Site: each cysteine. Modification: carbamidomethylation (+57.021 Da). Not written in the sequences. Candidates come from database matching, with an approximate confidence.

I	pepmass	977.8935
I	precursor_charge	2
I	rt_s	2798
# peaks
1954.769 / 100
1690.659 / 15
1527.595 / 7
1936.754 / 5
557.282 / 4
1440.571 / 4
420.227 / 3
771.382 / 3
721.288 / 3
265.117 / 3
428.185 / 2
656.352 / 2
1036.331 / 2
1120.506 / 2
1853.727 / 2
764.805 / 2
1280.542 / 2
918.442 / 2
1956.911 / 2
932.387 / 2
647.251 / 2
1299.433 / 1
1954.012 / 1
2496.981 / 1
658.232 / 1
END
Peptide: TYYSCCSDFDVHCLK (prob. 99%)
Mods: only the fixed ones
Chemical formula: C83H119N21O28S3
Precursor error: +1.5 ppm
Share of listed intensity explained: 88%
Bonds covered: 11 of 14
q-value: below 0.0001
Precursor neutral mass: 1953.772 Da
Assigned peaks: 265.117 = b2+ | 420.227 = y3+ | 428.185 = b3+ | 557.282 = y4+ | 656.352 = y5+ | 771.382 = y6+ | 918.442 = y7+ | 1120.506 = y9+ | 1280.542 = y10+ | 1299.433 = b10+ | 1440.571 = y11+ | 1527.595 = y12+ | 1690.659 = y13+ | 1853.727 = y14+ | 1954.769 = parent+

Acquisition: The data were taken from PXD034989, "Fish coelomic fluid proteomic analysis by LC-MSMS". The protease used was trypsin. Spectrometer: timsTOF Pro.